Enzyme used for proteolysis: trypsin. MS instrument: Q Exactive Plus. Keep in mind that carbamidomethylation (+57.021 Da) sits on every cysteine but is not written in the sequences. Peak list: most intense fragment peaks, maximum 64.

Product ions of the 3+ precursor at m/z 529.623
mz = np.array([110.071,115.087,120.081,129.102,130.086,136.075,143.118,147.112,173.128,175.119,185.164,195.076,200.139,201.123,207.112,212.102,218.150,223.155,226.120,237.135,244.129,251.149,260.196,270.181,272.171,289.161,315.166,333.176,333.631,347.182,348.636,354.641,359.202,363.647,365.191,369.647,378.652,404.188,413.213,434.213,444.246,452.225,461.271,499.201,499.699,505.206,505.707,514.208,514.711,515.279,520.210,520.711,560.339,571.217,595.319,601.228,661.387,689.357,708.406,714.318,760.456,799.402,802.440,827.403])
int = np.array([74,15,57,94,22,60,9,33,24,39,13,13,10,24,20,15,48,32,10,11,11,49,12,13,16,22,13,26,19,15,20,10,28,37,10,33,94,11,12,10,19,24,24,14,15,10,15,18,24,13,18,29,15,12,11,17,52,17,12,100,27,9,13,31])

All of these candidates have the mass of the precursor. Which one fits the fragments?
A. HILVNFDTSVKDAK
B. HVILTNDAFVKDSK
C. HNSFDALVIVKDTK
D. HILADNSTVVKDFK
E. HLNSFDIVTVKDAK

HLNSFDIVTVKDAK, choice E. b and y ions matched in the spectrum: 6 for A, 2 for B, 2 for C, 2 for D and 12 for E.

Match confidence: very strong, 99%
Ion assignments: 110.071 imm. H | 120.081 imm. F | 129.102 y1-H2O | 130.086 y1-NH3 | 147.112 y1 | 200.139 y2-H2O | 201.123 y2-NH3 | 218.150 y2 | 223.155 a2 | 244.129 KD internal | 251.149 b2 | 315.166 y3-H2O | 333.176 y3 | 347.182 b3-H2O | 365.191 b3 | 434.213 b4-H2O | 444.246 y4-NH3 | 452.225 b4 | 461.271 y4 | 560.339 y5 | 661.387 y6 | 714.318 b6 | 760.456 y7 | 827.403 b7